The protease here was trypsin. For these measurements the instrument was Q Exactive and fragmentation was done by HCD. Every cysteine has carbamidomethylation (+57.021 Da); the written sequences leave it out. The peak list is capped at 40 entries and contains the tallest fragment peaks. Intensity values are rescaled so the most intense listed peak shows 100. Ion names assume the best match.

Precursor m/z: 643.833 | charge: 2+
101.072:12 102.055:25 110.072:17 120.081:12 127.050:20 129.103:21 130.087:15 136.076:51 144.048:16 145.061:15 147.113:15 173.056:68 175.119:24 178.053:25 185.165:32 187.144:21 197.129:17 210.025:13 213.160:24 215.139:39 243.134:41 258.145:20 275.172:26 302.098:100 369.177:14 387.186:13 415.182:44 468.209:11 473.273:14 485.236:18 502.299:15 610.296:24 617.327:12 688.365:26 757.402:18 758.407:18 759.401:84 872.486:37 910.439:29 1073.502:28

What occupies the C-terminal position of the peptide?
The residue is lysine (K).

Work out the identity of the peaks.
101.072: immonium Q; 102.055: immonium E; 129.103: y1-H2O; 130.087: y1-NH3; 145.061: a2; 147.113: y1; 173.056: b2; 215.139: internal EL-CO; 243.134: internal EL; 258.145: y2-NH3; 275.172: y2; 302.098: b3; 387.186: a4; 415.182: b4; 502.299: y4; 617.327: y5; 688.365: y6; 759.401: y7; 872.486: y8

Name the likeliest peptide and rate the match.
- GDELIAADNIQK: 99%

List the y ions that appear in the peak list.
y1, y2, y4, y5, y6, y7 and y8.

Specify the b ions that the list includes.
b2, b3 and b4.

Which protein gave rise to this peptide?
SH3 domain-containing protein (BOX15_Mlig018154g1, A0A267GU25), residues 1881 to 1892; the same sequence is also encoded elsewhere (other genes: 3).